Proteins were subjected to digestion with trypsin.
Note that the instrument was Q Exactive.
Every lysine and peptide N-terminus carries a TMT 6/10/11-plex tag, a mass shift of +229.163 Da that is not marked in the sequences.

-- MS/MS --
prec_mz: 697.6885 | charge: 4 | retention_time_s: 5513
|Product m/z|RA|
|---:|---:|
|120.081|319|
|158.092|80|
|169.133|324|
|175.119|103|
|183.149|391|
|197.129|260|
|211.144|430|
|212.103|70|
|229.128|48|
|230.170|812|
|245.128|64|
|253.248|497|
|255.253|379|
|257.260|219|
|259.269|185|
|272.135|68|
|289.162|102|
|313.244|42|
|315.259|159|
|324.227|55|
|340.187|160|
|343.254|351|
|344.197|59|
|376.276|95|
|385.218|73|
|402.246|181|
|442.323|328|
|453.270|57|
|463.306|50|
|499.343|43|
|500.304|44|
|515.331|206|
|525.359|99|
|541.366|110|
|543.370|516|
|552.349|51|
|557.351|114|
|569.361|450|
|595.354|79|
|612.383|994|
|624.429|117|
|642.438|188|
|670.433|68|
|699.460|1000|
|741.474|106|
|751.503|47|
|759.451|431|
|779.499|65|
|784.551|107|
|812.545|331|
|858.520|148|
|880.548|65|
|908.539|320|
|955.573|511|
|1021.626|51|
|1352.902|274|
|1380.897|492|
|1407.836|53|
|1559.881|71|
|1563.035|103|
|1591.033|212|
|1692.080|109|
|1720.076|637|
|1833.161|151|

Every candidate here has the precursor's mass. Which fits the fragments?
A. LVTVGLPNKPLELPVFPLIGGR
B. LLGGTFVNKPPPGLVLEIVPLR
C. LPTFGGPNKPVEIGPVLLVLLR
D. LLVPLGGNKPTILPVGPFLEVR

Selected: A, LVTVGLPNKPLELPVFPLIGGR.

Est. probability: 0.99
Peaks accounted for: y1 at 175.119 | y3 at 289.162 | y4 at 402.246 | y5 at 515.331 | y6 at 612.383 | y7 at 759.451 | y8 at 858.520 | y9 at 955.573 | y13 at 1407.836 | b1 at 343.254 | b2 at 442.323 | b3 at 543.370 | b4 at 642.438 | b5 at 699.460 | b6 at 812.545 | b9 at 1380.897 | b11 at 1591.033 | b12 at 1720.076 | b13 at 1833.161 | y1-NH3 at 158.092 | y3-NH3 at 272.135 | y4-NH3 at 385.218 | y6-NH3 at 595.354 | b3-H2O at 525.359 | b4-H2O at 624.429 | a1 at 315.259 | a6 at 784.551 | a9 at 1352.902 | a11 at 1563.035 | a12 at 1692.080 | PV-CO internal at 169.133 | LP-CO internal at 183.149 | PV internal at 197.129 | LP internal at 211.144 | PN internal at 212.103 | FP internal at 245.128 | PLI internal at 324.227 | PLE internal at 340.187 | PVF internal at 344.197 | PLEL internal at 453.270 | PNK internal at 569.361 | PNKPL internal at 779.499 | PNKPLE internal at 908.539 | Imm-F at 120.081 | cleaved tag at 230.170